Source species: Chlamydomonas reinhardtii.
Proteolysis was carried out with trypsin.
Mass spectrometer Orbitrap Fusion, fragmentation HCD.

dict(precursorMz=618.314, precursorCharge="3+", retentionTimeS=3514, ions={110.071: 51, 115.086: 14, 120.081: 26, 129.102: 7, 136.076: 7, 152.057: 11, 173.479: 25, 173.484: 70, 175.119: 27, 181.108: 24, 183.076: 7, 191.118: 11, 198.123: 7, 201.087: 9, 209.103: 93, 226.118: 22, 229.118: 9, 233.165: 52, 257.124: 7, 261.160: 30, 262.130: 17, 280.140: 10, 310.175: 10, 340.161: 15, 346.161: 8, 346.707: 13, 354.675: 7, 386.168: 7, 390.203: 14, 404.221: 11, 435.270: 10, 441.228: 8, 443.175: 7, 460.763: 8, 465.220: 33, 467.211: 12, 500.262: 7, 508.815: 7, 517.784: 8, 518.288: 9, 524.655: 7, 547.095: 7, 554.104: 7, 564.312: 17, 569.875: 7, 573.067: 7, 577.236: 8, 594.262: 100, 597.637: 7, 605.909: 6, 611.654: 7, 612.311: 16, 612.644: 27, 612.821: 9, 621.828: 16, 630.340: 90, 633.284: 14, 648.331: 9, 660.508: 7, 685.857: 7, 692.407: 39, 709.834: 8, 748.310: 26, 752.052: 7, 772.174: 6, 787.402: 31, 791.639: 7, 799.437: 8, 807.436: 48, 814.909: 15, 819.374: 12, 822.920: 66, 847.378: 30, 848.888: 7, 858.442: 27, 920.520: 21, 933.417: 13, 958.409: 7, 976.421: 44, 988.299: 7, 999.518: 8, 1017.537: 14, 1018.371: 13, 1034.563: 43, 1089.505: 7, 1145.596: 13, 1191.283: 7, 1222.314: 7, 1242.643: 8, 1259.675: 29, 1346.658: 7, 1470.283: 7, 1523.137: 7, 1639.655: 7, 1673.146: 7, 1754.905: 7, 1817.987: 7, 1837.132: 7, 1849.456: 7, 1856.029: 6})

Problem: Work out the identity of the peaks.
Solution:
  175.119 y1
  435.270 y3
  564.312 y4
  692.407 y5
  346.707 y5 2+
  807.436 y6
  404.221 y6 2+
  920.520 y7
  460.763 y7 2+
  1034.563 y8
  517.784 y8 2+
  1259.675 y10
  630.340 y10 2+
  787.402 y13 2+
  822.920 y14 2+
  858.442 y15 2+
  209.103 b2
  280.140 b3
  465.220 b5
  594.262 b6
  346.161 b7 2+
  819.374 b8
  933.417 b9
  467.211 b9 2+
  709.834 b13 2+
  1017.537 y8-NH3
  1145.596 y9-NH3
  1242.643 y10-NH3
  621.828 y10-NH3 2+
  685.857 y11-H2O 2+
  262.130 b3-H2O
  577.236 b6-NH3
  181.108 a2
  612.311 parent-H2O 3+
  612.644 parent-NH3 3+
  198.123 PQ-CO internal
  226.118 PQ internal
  229.118 ID internal
  233.165 FL-CO internal
  257.124 AGQ internal
  261.160 FL internal
  340.161 PQN internal
  386.168 AGQE internal
  390.203 EFL internal
  110.071 imm. H
  120.081 imm. F
  518.288 y8 2+ isotope

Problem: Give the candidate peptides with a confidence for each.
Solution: HAAGQEPQNIDKEFLR (confidence 99%)

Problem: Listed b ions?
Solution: b2, b3, b5, b6, b7, b8, b9 and b13.

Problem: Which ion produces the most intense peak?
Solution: Identity of m/z 594.262: b6 - the first 6 residues (HAAGQE), charge 1+.

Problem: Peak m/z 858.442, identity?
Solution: m/z 858.442 corresponds to y15 2+, i.e. the last 15 residues (AAGQEPQNIDKEFLR), charge 2+.